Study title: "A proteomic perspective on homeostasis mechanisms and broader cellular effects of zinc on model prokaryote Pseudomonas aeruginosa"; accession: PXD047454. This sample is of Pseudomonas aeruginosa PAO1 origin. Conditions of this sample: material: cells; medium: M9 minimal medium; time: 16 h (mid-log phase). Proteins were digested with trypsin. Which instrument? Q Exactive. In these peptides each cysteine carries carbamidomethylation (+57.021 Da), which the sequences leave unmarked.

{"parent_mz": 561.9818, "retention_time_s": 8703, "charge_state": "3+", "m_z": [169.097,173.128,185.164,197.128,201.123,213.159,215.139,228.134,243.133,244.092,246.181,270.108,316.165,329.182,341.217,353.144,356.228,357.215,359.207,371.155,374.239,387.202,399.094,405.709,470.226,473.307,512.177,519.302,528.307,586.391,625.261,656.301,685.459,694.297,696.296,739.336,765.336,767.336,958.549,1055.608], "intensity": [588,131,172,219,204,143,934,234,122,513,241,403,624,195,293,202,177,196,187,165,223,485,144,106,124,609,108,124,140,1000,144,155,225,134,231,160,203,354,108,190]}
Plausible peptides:
#1 EIPAFAPGDTVIVQVK, 99%
Mass error: -0.4 ppm
Matched intensity: 59%
Backbone bonds with an ion: 8 of 15
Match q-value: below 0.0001
Source protein: Large ribosomal subunit protein bL19 (rplS, Q9HXQ2)
Matched peaks:
215.139,a2
243.133,b2
246.181,y2
270.108,internal-PGD
316.165,internal-PAF
341.217,internal-IVQ
356.228,y3-H2O
357.215,y3-NH3
371.155,internal-PGDT
374.239,y3
387.202,internal-PAFA
470.226,internal-PGDTV
473.307,y4
519.302,y10-H2O^2+
528.307,y10^2+
586.391,y5
685.459,y6
958.549,y9
1055.608,y10